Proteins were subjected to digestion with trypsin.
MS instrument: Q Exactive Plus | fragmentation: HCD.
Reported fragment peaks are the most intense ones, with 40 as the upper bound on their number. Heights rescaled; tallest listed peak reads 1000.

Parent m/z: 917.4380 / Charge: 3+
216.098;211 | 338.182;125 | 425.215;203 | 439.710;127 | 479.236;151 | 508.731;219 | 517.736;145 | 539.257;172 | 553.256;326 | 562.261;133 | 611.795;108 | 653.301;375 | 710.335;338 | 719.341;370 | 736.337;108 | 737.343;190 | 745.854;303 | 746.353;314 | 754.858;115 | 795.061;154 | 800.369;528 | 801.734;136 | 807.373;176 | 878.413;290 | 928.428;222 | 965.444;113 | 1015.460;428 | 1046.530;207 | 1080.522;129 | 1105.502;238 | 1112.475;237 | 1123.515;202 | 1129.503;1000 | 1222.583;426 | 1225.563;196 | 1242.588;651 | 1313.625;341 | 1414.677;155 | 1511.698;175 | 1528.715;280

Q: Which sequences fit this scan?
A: NQHVQEAASSAVNTAINSQFNNSRY
Estimated confidence: near certain, 99%

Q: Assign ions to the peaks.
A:
* 216.098 = internal-NT
* 338.182 = y2
* 425.215 = y3
* 439.710 = b8^2
* 479.236 = b4
* 517.736 = b10-H2O^2
* 539.257 = y4
* 553.256 = b11-H2O^2
* 562.261 = b11^2
* 611.795 = b12^2
* 653.301 = y5
* 710.335 = b14-H2O^2
* 719.341 = b14^2
* 736.337 = b6
* 745.854 = b15-H2O^2
* 746.353 = b15-H2O^2 isotope
* 754.858 = b15^2
* 800.369 = y6
* 807.373 = b7
* 878.413 = b8
* 928.428 = y7
* 965.444 = b9
* 1015.460 = y8
* 1105.502 = b11-H2O
* 1112.475 = y9-NH3
* 1123.515 = b11
* 1129.503 = y9
* 1222.583 = b12
* 1225.563 = y10-NH3
* 1242.588 = y10
* 1313.625 = y11
* 1414.677 = y12
* 1511.698 = y13-NH3
* 1528.715 = y13

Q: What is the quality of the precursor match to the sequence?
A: The m/z calculates to 917.4341, so the error is +4.3 ppm.

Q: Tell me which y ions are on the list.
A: y2, y3, y4, y5, y6, y7, y8, y9, y10, y11, y12 and y13.

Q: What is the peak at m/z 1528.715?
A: Identity of m/z 1528.715: y13 - the last 13 residues (NTAINSQFNNSRY), charge 1+.

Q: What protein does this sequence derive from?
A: Secretory carrier-associated membrane protein (Scamp, Q9NHD7), residues 319 to 343.